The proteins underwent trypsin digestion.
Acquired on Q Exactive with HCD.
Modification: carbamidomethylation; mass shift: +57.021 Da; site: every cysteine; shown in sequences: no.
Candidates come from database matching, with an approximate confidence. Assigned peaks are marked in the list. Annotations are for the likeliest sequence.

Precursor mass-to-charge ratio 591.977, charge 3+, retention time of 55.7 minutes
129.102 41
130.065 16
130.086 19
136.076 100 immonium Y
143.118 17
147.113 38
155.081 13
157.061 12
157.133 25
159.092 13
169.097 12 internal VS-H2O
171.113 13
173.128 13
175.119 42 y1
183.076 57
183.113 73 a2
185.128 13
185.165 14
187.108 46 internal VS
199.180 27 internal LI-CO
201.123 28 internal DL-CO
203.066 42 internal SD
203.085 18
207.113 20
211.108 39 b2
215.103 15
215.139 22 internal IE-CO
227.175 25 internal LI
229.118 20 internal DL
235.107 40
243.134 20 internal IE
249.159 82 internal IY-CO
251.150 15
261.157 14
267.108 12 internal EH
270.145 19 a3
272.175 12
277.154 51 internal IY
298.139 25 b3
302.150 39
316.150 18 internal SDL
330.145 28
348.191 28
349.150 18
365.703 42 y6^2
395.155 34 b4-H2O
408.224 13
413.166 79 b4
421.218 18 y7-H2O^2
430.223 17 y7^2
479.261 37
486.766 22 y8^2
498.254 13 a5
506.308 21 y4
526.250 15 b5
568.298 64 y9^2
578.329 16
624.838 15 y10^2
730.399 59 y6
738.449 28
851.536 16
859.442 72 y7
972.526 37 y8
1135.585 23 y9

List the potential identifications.
(-17.03)-QVSDLIYIEHSAFIR
P(correct): 0.99

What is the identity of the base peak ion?
m/z 136.076 represents immonium Y, namely the immonium ion of tyrosine.

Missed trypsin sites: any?
Count: 0.

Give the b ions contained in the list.
b2, b3, b4 and b5.

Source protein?
Co-chaperone DjlA N-terminal domain-containing protein (VSAL_I2850, B6ENB6), residues 127 to 141.